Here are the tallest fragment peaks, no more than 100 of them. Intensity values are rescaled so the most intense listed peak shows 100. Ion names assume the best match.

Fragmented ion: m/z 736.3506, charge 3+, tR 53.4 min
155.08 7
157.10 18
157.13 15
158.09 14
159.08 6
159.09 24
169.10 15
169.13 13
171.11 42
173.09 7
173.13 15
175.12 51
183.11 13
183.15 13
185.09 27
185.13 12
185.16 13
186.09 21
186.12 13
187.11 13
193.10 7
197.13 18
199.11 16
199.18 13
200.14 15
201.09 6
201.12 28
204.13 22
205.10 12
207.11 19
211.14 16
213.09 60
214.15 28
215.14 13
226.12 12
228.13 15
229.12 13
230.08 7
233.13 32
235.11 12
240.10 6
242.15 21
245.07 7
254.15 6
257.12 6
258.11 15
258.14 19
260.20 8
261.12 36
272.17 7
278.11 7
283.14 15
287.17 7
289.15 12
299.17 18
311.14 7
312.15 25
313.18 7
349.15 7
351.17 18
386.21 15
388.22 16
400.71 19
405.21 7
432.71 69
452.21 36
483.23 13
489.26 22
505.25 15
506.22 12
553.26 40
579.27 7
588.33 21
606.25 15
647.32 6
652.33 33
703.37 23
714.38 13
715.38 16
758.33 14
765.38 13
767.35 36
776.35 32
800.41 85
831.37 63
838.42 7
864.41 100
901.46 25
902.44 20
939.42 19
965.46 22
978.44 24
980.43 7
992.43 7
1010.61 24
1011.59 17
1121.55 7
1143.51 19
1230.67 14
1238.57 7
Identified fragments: 204.13: y2 +GK, 351.17: y3 +M[Oxidation], 452.21: y4 +T, 553.26: y5 +T, 652.33: y6 +V, 767.35: y7 +D, 864.41: y8 +P, 432.71: y8²⁺, 965.46: y9 +T, 483.23: y9²⁺, 1121.55: y11 +GV, 171.11: b2 +VA, 776.35: b8, 939.42: b9 +Y, 1143.51: b11 +FG, 186.12: y2-H2O, 187.11: y2-NH3, 287.17: y3-CH4SO, 388.22: y4-CH4SO, 489.26: y5-CH4SO, 588.33: y6-CH4SO, 800.41: y8-CH4SO, 400.71: y8-CH4SO²⁺, 901.46: y9-CH4SO, 186.09: internal GGA, 257.12: internal GAQ, 258.14: internal GVT, 278.11: internal YGG, 312.15: internal PDV, 349.15: internal AYGG, 405.21: internal FGVT
Leading candidate: VAYGGAQEYFGVTPDVTTM[Oxidation]GK (0.99)
Modified residues: oxidation on M19
Calculated monoisotopic mass: 2206.0252 Da
Error: +2.1 ppm
Cleavages seen: 13 of 20
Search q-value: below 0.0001
Organism: Phaeodactylum tricornutum
Residues whose order the peaks leave open: V1-A2, Y3-E8, G20-K21

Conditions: Species of origin: Phaeodactylum tricornutum. Sample conditions: material: cells. Digestion enzyme: trypsin. Measured on Q Exactive Plus.